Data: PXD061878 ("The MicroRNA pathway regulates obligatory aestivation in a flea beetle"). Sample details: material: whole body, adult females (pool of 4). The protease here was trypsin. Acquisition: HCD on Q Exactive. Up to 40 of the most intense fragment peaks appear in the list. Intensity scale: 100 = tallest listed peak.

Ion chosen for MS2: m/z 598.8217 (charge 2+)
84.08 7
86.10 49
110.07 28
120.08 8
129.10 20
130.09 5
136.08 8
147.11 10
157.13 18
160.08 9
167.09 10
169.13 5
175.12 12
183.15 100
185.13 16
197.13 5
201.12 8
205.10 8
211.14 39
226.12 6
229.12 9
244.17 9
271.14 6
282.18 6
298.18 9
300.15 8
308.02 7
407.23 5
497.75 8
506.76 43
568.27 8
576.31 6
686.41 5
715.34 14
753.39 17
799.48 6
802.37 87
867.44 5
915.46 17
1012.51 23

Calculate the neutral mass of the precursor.
1195.629 Da, i.e. (m/z − 1.00728) × 2.

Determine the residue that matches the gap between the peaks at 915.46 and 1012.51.
Spacing 97.05 -> proline (P), residue mass 97.05.

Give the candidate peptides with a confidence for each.
IAPISFTYER
Certainty: 0.99
Close rivals: -

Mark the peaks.
PI-CO internal at 183.15 | y6 at 802.37 | immonium L/I at 86.10 | y8^2+ at 506.76 | PI internal at 211.14 | y8 at 1012.51 | a2 at 157.13 | y7 at 915.46 | b2 at 185.13 | y5 at 715.34 | y1 at 175.12 | PIS internal at 298.18 | immonium Y at 136.08 | y4 at 568.27 | IS internal at 201.12 | immonium F at 120.08 | y8-H2O^2+ at 497.75 | b3 at 282.18

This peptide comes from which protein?
Carboxylic ester hydrolase (PSYICH_LOCUS8580, A0A9P0CX68), residues 362 to 371.